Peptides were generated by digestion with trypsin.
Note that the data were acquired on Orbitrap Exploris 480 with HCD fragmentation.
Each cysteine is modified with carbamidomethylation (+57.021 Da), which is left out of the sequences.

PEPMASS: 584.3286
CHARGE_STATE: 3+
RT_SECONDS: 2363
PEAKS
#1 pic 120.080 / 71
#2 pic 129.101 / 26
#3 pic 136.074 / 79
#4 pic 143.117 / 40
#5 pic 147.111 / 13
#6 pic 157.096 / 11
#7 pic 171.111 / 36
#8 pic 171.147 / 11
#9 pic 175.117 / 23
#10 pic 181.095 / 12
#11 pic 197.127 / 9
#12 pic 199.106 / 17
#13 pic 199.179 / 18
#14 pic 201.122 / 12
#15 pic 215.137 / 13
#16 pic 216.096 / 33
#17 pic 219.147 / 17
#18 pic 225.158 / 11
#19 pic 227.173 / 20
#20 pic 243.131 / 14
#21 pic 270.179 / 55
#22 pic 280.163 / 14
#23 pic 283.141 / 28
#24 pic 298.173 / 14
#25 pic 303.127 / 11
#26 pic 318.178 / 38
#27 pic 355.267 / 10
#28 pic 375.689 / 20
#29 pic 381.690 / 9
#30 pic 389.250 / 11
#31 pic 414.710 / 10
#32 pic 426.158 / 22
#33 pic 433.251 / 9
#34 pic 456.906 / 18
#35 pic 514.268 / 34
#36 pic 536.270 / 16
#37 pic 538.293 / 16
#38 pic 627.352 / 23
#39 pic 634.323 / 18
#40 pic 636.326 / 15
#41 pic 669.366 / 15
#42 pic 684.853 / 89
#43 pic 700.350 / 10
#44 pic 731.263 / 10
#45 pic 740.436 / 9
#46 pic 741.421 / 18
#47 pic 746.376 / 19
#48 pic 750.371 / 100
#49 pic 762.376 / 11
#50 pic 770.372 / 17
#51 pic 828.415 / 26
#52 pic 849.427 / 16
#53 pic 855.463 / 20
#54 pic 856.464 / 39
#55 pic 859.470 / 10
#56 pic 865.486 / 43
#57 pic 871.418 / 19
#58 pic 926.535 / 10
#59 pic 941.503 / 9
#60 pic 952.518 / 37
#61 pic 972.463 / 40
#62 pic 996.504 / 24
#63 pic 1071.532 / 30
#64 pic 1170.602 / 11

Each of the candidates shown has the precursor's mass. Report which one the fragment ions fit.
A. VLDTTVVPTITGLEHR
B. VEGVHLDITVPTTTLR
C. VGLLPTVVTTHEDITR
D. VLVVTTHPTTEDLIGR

Answer C: VGLLPTVVTTHEDITR. A count of matched b and y ions gives 2 for A, 5 for B, 12 for C and 1 for D.

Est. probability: 0.99
Annotation: 684.85 (y12^2) | 270.18 (b3) | 972.46 (y8) | 1071.53 (y9) | 129.10 (a2) | 175.12 (y1) | 871.42 (y7) | 770.37 (y6) | 536.27 (y9^2) | 636.33 (y11^2) | 280.16 (internal-PTV-18) | 298.17 (internal-PTV) | 157.10 (b2) | 1170.60 (y10) | 389.25 (y3)